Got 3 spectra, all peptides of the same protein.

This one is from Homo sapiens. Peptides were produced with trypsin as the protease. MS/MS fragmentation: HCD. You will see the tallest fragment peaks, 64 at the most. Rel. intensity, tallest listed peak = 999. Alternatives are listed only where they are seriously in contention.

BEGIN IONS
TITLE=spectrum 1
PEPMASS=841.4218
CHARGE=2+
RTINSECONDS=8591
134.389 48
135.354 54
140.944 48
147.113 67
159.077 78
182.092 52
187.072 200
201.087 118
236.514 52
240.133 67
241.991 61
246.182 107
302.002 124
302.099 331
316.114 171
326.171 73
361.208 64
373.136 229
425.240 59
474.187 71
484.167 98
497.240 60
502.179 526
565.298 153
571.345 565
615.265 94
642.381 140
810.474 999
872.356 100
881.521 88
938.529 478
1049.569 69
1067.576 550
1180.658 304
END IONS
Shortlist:
1) DADAEIEGAPAAPLDVK	almost certain, 99%
Assignments: 147.11 (y1), 159.08 (a2), 187.07 (b2), 201.09 (int(AE)), 240.13 (int(APA)), 246.18 (y2), 302.10 (b3), 316.11 (int(DAE)), 326.17 (int(PLD)), 361.21 (y3), 373.14 (b4), 425.24 (int(PLDV)), 474.19 (a5), 484.17 (b5-H2O), 502.18 (b5), 565.30 (int(PAAPLD)), 571.35 (y5), 615.27 (b6), 642.38 (y6), 810.47 (y8), 872.36 (b9), 938.53 (y10), 1049.57 (y11-H2O), 1067.58 (y11), 1180.66 (y12)

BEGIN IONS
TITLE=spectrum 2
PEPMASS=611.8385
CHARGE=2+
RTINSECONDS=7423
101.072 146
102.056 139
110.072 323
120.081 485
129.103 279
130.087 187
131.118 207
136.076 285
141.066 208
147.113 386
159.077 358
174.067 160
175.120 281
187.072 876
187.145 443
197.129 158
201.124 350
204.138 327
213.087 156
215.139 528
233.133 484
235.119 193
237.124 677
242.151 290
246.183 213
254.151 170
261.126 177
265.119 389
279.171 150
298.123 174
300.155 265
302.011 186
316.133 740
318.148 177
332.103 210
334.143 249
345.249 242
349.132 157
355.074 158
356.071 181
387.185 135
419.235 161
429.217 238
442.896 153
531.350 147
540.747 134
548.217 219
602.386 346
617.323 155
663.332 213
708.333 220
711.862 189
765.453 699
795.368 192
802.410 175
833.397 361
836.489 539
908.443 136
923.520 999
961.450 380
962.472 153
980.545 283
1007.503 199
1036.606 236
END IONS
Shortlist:
1) GELSAYASVVVK	almost certain, 99%
Assignments: 102.06 (Imm-E), 129.10 (y1-H2O), 130.09 (y1-NH3), 136.08 (Imm-Y), 147.11 (y1), 159.08 (a2), 187.07 (b2), 246.18 (y2), 300.16 (b3), 345.25 (y3), 387.19 (b4), 531.35 (y5), 602.39 (y6), 765.45 (y7), 836.49 (y8), 923.52 (y9), 1036.61 (y10)

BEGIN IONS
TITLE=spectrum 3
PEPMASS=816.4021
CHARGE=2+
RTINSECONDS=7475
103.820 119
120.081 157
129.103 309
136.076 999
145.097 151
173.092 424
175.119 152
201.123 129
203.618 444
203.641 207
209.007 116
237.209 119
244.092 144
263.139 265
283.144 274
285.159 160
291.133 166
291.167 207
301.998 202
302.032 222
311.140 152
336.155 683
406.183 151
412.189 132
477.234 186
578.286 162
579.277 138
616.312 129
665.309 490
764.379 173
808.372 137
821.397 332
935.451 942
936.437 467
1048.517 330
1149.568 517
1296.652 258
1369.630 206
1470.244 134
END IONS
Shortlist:
1) TAYFTINGVSTADSGK	almost certain, 99%
Assignments: 120.08 (Imm-F), 129.10 (y1-H2O), 136.08 (Imm-Y), 145.10 (a2), 173.09 (b2), 283.14 (int(YF-CO)), 291.17 (y3), 311.14 (int(YF)), 336.16 (b3), 412.19 (int(YFT)), 477.23 (y5), 578.29 (y6), 665.31 (y7), 764.38 (y8), 821.40 (y9), 935.45 (y10), 1048.52 (y11), 1149.57 (y12), 1296.65 (y13)

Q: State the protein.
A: Myomesin-1 (MYOM1, P52179).